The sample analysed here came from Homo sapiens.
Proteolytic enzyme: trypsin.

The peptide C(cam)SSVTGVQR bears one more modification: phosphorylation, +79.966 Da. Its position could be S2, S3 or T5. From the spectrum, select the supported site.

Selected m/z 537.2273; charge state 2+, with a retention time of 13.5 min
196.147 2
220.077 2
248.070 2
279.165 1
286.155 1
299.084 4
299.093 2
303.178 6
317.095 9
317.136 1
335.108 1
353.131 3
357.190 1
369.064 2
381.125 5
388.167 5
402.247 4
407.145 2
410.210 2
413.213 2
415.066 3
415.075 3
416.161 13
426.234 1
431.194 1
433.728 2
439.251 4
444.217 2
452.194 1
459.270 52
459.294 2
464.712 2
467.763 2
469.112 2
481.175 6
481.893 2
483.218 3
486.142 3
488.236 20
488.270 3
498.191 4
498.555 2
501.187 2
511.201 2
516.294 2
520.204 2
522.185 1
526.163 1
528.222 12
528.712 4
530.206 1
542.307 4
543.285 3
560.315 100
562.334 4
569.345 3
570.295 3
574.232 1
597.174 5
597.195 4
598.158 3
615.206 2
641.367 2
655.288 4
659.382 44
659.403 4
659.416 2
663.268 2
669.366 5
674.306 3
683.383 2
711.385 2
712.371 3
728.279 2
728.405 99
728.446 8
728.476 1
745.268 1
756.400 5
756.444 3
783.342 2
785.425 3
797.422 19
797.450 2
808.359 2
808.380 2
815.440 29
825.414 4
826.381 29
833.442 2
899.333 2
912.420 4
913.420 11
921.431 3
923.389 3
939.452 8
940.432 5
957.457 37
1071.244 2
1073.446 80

Modification at S3 explains b_2 at 248.070 and y_7 at 826.381; modification at S2 does not. Compatible with b_3 at 415.066, y_5 at 560.315 and y_6 at 659.382: S3. Not compatible: T5. It sits on S3: C(cam)SS(ph)VTGVQR.

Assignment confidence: 0.99
Labelled peaks: 220.077 a_2 | 248.070 b_2 | 286.155 y_2-NH3 | 303.178 y_2 | 317.095 b_3-H3PO4 | 402.247 y_3 | 415.066 b_3 | 416.161 b_4-H3PO4 | 459.270 y_4 | 488.236 p-H3PO4(2+) | 528.222 p-H2O(2+) | 528.712 p-NH3(2+) | 542.307 y_5-H2O | 543.285 y_5-NH3 | 560.315 y_5 | 574.232 b_6-H3PO4 | 597.174 b_5-H2O | 641.367 y_6-H2O | 659.382 y_6 | 728.405 y_7-H3PO4 | 808.380 y_7-H2O | 815.440 y_8-H3PO4 | 826.381 y_7 | 899.333 b_8 | 913.420 y_8 | 1073.446 p